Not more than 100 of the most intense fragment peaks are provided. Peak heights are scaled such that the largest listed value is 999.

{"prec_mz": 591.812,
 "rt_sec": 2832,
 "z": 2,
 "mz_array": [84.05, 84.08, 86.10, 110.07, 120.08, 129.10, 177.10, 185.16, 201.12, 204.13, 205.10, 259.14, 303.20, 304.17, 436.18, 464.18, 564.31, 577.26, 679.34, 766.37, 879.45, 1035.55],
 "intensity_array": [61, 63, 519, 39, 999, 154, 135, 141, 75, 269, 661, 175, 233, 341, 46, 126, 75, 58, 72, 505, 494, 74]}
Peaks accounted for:
mz,ion
204.13,y2+
303.20,y3+
564.31,y5+
679.34,y6+
766.37,y7+
879.45,y8+
1035.55,y10+
205.10,b2+
304.17,b3+
129.10,y1-H2O+
177.10,a2+
201.12,int(LS)
464.18,int(SDNF)
84.08,imm. K-NH3
86.10,imm. L/I
120.08,imm. F
Leading candidate: FGVLSDNFVGK
Assignment confidence: 0.99
Modified residues: none; Calculated mass: 1181.6081 Da; Backbone bonds with an ion: 8 of 10; Observed mass: 1181.609 Da

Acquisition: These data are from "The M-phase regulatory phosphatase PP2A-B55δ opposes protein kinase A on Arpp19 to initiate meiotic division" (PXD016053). The biological source of the sample is Xenopus laevis. Proteins were digested with trypsin. Instrument for these spectra: Q Exactive Plus.